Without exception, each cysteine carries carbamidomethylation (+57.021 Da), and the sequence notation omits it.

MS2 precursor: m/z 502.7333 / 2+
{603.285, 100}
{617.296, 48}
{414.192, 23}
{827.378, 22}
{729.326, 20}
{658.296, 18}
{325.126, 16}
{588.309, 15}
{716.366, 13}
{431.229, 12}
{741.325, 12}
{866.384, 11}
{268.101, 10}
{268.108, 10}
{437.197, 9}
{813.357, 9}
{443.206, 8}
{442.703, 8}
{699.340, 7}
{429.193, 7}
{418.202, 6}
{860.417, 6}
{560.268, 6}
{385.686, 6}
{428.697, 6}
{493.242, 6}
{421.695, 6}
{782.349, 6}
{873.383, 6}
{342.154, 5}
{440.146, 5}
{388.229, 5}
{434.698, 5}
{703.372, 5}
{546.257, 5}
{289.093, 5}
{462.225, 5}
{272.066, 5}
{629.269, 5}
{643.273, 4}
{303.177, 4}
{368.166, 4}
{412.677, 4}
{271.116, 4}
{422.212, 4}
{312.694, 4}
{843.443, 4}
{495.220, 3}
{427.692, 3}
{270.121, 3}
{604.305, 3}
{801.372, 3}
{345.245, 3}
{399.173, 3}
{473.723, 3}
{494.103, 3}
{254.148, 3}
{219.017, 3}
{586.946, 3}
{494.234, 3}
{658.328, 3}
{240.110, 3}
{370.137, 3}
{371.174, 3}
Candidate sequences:
* CGAQGLENR (tentative, 45%)
Measured neutral mass: 1003.452 Da
Assignments: y3 +ENR 418.20, y5 +GL 588.31, y6 +Q 716.37, b3 +CGA 289.09, y6-NH3 699.34, y7-NH3 2+ 385.69

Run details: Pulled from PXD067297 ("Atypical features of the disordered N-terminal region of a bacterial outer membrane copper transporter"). Sample organism: Caulobacter vibrioides NA1000. The sample: strain: NA1000; medium: PYE. Cleaved with trypsin. Tandem mass spectra were obtained on timsTOF Pro.